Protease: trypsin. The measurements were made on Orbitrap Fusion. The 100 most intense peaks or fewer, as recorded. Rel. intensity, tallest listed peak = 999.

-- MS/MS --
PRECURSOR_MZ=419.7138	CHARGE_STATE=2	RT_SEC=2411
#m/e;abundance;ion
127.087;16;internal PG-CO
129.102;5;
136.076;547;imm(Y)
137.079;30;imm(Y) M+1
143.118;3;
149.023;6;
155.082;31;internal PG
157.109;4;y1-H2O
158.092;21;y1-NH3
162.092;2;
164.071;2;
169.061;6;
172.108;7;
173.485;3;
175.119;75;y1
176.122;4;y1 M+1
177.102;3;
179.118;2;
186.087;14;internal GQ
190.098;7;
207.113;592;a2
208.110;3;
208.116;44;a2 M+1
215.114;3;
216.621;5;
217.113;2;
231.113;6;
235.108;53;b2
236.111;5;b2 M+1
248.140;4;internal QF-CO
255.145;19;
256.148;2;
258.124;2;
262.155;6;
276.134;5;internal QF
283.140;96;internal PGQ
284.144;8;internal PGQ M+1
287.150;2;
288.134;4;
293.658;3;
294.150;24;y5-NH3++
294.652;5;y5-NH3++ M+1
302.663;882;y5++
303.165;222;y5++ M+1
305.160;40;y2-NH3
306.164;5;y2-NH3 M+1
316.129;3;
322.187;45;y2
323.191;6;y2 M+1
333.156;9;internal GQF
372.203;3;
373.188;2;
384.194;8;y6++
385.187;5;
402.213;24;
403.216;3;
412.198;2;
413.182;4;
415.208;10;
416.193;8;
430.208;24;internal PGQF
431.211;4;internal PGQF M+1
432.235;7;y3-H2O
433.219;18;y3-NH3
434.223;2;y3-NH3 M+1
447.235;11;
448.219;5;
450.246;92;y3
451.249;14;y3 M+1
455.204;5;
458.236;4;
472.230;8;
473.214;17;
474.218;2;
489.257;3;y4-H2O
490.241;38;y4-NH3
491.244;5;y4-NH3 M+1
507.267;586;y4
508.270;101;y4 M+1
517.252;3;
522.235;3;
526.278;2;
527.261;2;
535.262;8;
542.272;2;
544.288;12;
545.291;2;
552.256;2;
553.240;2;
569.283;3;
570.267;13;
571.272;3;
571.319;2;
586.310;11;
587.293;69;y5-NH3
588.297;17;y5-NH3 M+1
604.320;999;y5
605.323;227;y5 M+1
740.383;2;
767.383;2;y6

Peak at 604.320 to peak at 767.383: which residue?
It works out to 163.063, which fits tyrosine (Y) (residue mass 163.063).

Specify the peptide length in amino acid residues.
It contains 7 residues.

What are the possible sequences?
AYPGQFR
Posterior probability: 99%

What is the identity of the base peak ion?
It is y5 at m/z 604.320: the last 5 residues (PGQFR), charge 1+.

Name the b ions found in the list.
b2.

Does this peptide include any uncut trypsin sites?
The peptide contains none.

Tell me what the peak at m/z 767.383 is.
m/z 767.383 is assigned as y6, that is, the last 6 residues (YPGQFR), charge 1+.